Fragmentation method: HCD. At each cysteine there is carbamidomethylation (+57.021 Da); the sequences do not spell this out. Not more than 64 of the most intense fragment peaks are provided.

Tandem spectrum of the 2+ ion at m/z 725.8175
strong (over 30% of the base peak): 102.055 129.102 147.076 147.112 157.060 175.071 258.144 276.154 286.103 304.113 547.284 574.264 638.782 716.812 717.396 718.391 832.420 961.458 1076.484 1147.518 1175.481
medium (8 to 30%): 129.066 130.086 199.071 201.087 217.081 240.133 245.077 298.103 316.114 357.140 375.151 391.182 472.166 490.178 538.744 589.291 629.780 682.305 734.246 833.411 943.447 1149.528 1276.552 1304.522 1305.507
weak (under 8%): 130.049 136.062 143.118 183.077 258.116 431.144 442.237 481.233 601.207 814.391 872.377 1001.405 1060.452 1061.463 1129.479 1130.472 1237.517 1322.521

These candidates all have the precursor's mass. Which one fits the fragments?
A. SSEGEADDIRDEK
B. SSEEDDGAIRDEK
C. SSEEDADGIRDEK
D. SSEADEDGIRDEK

D. Matched ions (b and y): 17 for A, 14 for B, 17 for C and 23 for D.

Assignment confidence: secure, 99%
Explained peaks: immonium E = 102.055, y1-H2O = 129.102, y1-NH3 = 130.086, a2 = 147.076, y1 = 147.112, b2-H2O = 157.060, b2 = 175.071, internal-EA-H2O = 183.077, internal-SE-H2O = 199.071, internal-EA = 201.087, internal-SE = 217.081, internal-DE = 245.077, y2-H2O = 258.144, y2 = 276.154, b3-H2O = 286.103, internal-EAD-H2O = 298.103, b3 = 304.113, internal-EAD = 316.114, b4-H2O = 357.140, b4 = 375.151, y3 = 391.182, internal-ADED = 431.144, internal-DGIR = 442.237, b5-H2O = 472.166, y8²⁺ = 481.233, b5 = 490.178, y9²⁺ = 538.744, y4 = 547.284, y10²⁺ = 574.264, b6-H2O = 601.207, y11-H2O²⁺ = 629.780, y11²⁺ = 638.782, y12²⁺ = 682.305, prec-H2O²⁺ = 716.812, y6 = 717.396, b7 = 734.246, y7 = 832.420, y8-H2O = 943.447, y8 = 961.458, b10 = 1060.452, b10 13C = 1061.463, y9 = 1076.484, y10 = 1147.518, b11 = 1175.481, y11 = 1276.552, b12 = 1304.522